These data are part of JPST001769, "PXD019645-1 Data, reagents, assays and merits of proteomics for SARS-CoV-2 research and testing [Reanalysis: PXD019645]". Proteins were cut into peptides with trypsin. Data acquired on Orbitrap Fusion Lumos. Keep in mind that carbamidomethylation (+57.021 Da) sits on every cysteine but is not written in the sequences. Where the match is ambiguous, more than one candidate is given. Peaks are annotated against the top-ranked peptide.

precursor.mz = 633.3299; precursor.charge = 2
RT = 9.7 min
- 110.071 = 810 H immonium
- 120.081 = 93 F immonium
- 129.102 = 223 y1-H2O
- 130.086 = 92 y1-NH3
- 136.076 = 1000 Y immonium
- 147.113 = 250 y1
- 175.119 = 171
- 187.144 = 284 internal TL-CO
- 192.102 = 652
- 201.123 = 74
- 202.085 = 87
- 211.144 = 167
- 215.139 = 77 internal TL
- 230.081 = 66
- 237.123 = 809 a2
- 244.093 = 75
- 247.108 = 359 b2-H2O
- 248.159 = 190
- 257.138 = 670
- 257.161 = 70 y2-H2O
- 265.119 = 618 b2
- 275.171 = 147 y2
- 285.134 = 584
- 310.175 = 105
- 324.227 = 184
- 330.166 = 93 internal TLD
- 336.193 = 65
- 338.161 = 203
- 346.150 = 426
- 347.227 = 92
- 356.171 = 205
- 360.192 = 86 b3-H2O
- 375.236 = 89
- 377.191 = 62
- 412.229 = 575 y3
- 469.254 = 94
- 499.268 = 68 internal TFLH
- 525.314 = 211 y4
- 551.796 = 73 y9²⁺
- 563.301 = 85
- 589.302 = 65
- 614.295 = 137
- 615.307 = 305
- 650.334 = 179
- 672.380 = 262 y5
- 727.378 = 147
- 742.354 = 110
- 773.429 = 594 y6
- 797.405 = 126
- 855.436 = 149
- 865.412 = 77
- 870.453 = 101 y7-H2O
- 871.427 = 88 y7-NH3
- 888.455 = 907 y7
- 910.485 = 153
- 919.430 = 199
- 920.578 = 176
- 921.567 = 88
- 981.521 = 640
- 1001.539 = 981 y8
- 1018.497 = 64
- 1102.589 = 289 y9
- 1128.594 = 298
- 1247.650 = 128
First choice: YTLDTFLHQK 99%
Elemental formula: C59H88N14O17
Calculated monoisotopic mass: 1264.6452 Da
Matched intensity: 55%
Precursor neutral mass: 1264.645 Da